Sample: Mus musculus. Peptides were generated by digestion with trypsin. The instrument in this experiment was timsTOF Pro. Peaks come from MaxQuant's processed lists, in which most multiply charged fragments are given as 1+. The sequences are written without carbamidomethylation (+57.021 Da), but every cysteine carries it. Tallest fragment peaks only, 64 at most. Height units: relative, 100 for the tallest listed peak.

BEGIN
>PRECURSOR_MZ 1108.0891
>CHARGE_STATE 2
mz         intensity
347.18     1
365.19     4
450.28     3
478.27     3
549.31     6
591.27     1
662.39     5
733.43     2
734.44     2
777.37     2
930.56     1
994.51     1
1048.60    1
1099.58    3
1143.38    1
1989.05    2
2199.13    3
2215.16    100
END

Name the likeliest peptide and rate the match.
NIHIALATLTLNYSVCFHK (firm, 99%)

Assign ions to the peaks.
[(347.18, "b3-H2O+"), (365.19, "b3+"), (450.28, "a4+"), (478.27, "b4+"), (549.31, "b5+"), (591.27, "y4+"), (662.39, "b6+"), (733.43, "b7+"), (777.37, "y6+"), (930.56, "b9-NH3+"), (994.51, "y17++"), (1048.60, "b10+"), (1099.58, "precursor-NH3++"), (2215.16, "precursor+")]

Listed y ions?
y4, y6 and y17.